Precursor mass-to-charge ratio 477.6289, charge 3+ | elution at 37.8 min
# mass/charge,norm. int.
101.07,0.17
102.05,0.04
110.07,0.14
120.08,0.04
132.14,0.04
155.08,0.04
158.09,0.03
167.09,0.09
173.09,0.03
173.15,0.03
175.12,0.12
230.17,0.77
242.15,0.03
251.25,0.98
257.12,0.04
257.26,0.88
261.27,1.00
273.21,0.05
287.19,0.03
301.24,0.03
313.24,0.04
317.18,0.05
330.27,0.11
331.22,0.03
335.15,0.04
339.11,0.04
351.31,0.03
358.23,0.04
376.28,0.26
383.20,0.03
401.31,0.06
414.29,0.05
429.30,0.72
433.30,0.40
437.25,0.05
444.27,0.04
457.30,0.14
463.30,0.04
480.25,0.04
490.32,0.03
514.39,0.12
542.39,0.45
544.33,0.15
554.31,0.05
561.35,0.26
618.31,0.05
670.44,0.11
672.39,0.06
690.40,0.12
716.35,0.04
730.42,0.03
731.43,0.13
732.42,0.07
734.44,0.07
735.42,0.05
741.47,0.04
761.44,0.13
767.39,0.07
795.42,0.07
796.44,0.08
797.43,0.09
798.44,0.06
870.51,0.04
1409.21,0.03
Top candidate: K(+229.16)ALQAEQGK(+229.16)
Confidence in the match: 0.98
Elemental formula: C57[13C]8H113N15[15N]2O18
Monoisotopic mass: 1429.8659 Da
Precursor mass error: -0.7 ppm
Share of listed intensity explained: 43%
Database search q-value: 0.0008
Organism: Mytilus galloprovincialis
Peak annotations: y(1) (376.28), y(2) (433.30), y(3) (561.35), y(4) (690.40), y(5) (761.44), b(2) (429.30), b(3) (542.39), b(4) (670.44), y(3)-NH3 (544.33), y(4)-H2O (672.39), a(1) (330.27), a(2) (401.31), a(3) (514.39), Q immonium (101.07), E immonium (102.05), whole tag (230.17)

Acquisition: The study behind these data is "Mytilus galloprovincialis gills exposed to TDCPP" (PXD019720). Species: Mytilus galloprovincialis. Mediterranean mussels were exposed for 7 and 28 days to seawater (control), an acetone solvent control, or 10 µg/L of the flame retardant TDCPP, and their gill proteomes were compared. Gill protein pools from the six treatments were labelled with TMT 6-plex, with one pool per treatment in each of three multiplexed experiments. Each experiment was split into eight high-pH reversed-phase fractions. Sample details: run type: fraction series; material: gills; mixed conditions: control, solvent control (acetone) and TDCPP 10 µg/L at 7 and 28 days; extract: high pH reversed-phase peptide fraction; fraction: fraction 4. The digest was prepared with trypsin. Spectrometer: LTQ Orbitrap Elite.